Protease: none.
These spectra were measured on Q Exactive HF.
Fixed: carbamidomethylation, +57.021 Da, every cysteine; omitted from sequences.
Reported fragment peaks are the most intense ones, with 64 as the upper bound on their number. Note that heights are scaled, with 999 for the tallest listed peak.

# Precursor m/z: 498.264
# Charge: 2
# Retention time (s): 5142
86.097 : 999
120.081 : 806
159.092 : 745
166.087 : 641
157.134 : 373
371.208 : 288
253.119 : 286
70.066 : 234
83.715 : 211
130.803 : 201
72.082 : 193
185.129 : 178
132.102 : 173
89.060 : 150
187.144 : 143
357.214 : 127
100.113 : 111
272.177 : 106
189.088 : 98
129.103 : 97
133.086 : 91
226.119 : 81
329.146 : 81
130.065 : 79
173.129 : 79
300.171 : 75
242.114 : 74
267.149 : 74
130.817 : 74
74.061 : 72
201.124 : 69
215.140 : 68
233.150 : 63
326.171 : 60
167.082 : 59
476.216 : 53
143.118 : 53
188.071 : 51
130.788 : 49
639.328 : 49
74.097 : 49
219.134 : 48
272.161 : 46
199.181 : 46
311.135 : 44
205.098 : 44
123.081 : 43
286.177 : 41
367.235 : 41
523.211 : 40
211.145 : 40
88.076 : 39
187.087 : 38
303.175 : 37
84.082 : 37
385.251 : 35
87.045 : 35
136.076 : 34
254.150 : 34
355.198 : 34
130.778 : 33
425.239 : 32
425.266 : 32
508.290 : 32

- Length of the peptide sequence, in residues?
  It has 9 residues.

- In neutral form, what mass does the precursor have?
  A neutral mass of 994.513 Da follows from (m/z − 1.00728) × 2.

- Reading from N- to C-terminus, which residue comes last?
  Phenylalanine, symbol F.

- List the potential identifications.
  ALWIGTTSF - probable, 95%

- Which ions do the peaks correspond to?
  * 74.061 = T immonium
* 86.097 = L/I immonium
* 120.081 = F immonium
* 157.134 = a2
* 159.092 = W immonium
* 166.087 = y1
* 185.129 = b2
* 189.088 = TS internal
* 253.119 = y2
* 254.150 = IGT-H2O internal
* 272.161 = IGT internal
* 272.177 = LW-CO internal
* 300.171 = LW internal
* 371.208 = b3